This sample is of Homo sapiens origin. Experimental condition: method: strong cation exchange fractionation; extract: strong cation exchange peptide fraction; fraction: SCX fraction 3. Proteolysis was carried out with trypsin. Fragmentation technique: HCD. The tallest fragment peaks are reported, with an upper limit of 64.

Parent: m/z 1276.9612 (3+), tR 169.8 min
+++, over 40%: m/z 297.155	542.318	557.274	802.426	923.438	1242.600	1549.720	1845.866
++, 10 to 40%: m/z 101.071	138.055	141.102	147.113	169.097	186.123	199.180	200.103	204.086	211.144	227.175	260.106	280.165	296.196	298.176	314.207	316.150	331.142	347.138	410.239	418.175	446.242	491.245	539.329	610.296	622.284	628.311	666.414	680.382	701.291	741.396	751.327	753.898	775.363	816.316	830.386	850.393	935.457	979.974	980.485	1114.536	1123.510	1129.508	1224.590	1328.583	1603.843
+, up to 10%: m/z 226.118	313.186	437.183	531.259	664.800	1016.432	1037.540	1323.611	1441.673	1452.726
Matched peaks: 147.11 y1, 491.25 y5, 622.28 y6, 751.33 y7, 850.39 y8, 1123.51 y10, 1549.72 y14, 775.36 y14++, 1845.87 y17, 923.44 y17++, 979.97 y18++, 227.18 b2, 314.21 b3, 542.32 b5, 1114.54 b10, 1242.60 b11, 1452.73 b13, 830.39 y15-H2O++, 296.20 b3-H2O, 1224.59 b11-H2O, 199.18 a2, 141.10 internal PA-CO, 169.10 internal PA, 200.10 internal QA, 211.14 internal PL, 226.12 internal QP, 260.11 internal MQ, 280.17 internal PLS-H2O, 297.16 internal PAQ, 298.18 internal PLS, 313.19 internal QAL, 316.15 internal SLD, 331.14 internal MQA, 347.14 internal SMQ, 410.24 internal QALP, 418.18 internal SMQA, 557.27 internal PLSMQ, 628.31 internal PLSMQA, 701.29 internal PSDC(+57.02)LQ, 101.07 immonium Q
Candidate: IISLDPSDC(+57.02)LQPLSMQALPAQPESLC(+57.02)IVEMGGTEK picked at isotope +1
ID confidence: fairly high
Calculated monoisotopic mass: 3826.8501 Da
Bond coverage: 15 of 34
Measured neutral mass: 3827.862 Da (M+1 peak)